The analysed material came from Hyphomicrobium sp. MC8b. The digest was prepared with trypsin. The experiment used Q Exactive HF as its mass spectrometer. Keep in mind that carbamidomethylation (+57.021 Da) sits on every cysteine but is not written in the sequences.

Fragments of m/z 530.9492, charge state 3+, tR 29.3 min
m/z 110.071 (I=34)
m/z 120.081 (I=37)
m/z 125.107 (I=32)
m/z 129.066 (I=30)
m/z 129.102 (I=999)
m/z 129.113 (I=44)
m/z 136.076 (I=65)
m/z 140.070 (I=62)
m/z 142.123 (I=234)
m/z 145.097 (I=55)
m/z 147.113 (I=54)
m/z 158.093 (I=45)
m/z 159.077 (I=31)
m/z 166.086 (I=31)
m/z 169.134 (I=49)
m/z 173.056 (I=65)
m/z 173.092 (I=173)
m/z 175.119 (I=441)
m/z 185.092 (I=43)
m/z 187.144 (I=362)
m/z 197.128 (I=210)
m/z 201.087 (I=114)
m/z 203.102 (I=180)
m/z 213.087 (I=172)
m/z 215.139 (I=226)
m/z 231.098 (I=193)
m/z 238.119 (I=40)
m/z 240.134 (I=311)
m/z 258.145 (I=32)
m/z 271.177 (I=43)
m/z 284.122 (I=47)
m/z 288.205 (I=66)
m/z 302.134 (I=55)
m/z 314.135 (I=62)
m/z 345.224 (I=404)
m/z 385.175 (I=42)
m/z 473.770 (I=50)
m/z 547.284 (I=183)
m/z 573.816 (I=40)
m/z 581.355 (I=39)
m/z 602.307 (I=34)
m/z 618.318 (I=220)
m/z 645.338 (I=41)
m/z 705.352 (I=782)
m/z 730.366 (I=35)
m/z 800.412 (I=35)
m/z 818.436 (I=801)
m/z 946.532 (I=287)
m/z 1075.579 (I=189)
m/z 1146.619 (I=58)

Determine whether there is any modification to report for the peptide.
None to report.

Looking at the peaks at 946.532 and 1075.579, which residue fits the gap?
They sit 129.047 apart, and that matches glutamate (E) (residue mass 129.043).

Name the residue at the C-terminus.
Arginine (R).

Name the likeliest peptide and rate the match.
1. ITETAEKLSASDAVR - 0.99

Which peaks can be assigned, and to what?
129.113 imm R, 145.097 int. TA-CO, 158.093 y1-NH3, 159.077 int. SA, 173.092 int. TA, 175.119 y1, 187.144 a2, 197.128 b2-H2O, 201.087 int. AE, 203.102 int. TE-CO, 213.087 int. TE-H2O, 215.139 b2, 231.098 int. TE, 240.134 int. EK-H2O, 258.145 int. EK, 284.122 int. ETA-H2O, 302.134 int. ETA, 345.224 y3, 473.770 y9²⁺, 547.284 y5, 573.816 y11²⁺, 618.318 y6, 705.352 y7, 730.366 y14-H2O²⁺, 818.436 y8, 946.532 y9, 1075.579 y10, 1146.619 y11

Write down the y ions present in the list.
y1, y3, y5, y6, y7, y8, y9, y10 and y11.

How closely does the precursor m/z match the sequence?
The calculated m/z equals 530.9493; accordingly, the error equals -0.2 ppm.

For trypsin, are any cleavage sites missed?
Number missed: 1, directly after K7.

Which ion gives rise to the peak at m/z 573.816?
The ion observed at m/z 573.816 is y11²⁺. It represents the last 11 residues (AEKLSASDAVR), charge 2+.